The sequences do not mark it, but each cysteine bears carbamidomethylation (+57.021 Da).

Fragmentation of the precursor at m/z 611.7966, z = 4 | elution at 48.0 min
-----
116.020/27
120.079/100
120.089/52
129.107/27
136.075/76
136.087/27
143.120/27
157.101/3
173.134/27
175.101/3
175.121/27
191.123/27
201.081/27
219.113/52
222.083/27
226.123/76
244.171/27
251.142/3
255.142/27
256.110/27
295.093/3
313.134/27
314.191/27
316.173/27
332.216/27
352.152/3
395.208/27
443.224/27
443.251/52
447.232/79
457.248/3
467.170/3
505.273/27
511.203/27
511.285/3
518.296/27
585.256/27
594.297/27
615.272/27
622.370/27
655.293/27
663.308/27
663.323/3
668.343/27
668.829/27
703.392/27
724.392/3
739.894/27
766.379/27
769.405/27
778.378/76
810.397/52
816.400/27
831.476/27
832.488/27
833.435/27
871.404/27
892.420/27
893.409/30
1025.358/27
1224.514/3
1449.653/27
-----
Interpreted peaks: 120.079 imm F; 136.075 imm Y; 175.121 y1; 191.123 a2; 219.113 b2; 314.191 b3-H2O; 447.232 b4; 505.273 y4; 778.378 y7; 892.420 y9; 893.409 y9 isotope; 1449.653 y14
Candidates, best first: {"AFLDALNSYPQFGQGGSADDSKR": "90%"}
Mods: none
Elemental formula: C106H158N30O37
Theoretical neutral mass: 2443.1404 Da
Precursor mass error: +6.9 ppm
Intensity explained: 32%
Bonds covered: 7 of 22
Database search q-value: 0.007

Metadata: Organism of origin: Vitis vinifera. The sample: material: leaf apoplastic fluid; extract: apoplastic proteins, methanol/ammonium acetate precipitated, in-gel trypsin digest. Enzyme: trypsin. These spectra were measured on TripleTOF 6600.